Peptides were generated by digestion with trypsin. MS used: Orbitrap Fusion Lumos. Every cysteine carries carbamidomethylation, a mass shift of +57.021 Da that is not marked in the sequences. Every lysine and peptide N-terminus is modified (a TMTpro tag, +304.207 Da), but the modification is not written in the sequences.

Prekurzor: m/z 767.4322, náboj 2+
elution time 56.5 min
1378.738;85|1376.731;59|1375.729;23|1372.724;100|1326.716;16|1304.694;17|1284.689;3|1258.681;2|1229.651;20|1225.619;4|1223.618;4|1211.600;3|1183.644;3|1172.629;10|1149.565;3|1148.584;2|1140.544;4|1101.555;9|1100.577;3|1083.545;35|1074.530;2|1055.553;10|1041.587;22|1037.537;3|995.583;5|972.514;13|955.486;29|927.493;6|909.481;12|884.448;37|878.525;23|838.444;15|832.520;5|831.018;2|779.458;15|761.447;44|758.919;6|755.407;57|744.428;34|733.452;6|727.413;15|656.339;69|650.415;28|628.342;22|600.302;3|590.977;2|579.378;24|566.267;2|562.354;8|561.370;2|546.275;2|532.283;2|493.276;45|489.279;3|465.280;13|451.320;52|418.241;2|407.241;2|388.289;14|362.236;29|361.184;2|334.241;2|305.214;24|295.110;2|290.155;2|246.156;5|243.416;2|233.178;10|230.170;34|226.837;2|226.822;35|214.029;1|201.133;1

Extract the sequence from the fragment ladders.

Taking the precursor at m/z 767.4322 with its charge of 2+, we get a neutral mass of 1532.850 Da.

y series | from C-terminus | start H2O + H+ (19.018):
y1 451.320: +432.302 = K(+304.21)
y2 579.378: +128.058 = Q
y3 650.415: +71.037 = A
y4 779.458: +129.043 = perhaps E
y5 878.525: +99.067 = V
y6 1041.587: +163.062 = Y
y7 1172.629: +131.042 = M
MH+ exceeds the last y ion by 361.23, corresponding to G with the terminal +304.21

The b series goes from the N-terminus, and its starting value is a proton (1.007):
b1 362.236: +361.229 = G with the terminal +304.21
b2 493.276: +131.040 = M
b3 656.339: +163.063 = Y
b4 755.407: +99.068 = V
b5 884.448: +129.041 = perhaps E
b6 955.486: +71.038 = A
b7 1083.545: +128.059 = Q
Subtracting water and the last b ion from MH+: 432.30 = K(+304.21)

Partial sequence: GMYV<129.041>AQK.

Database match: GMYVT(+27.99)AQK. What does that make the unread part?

The gap of 129.041 is T(+27.99), calculated 129.043.
Its calculated mass is 1532.852 Da, and the precursor gives 1532.850.

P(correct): 90%
Fragment matches: [(656.34, "b3"), (755.41, "b4"), (451.32, "y1"), (493.28, "b2"), (761.45, "y4-H2O"), (884.45, "b5"), (1083.55, "b7"), (955.49, "b6"), (362.24, "b1"), (650.42, "y3"), (305.21, "cleaved tag"), (579.38, "y2"), (878.53, "y5"), (1041.59, "y6"), (628.34, "a3"), (779.46, "y4"), (727.41, "a4"), (465.28, "a2"), (1172.63, "y7"), (1055.55, "a7"), (562.35, "y2-NH3"), (758.92, "precursor-NH3++"), (927.49, "a6"), (295.11, "internal-MY"), (334.24, "a1"), (561.37, "y2-H2O")]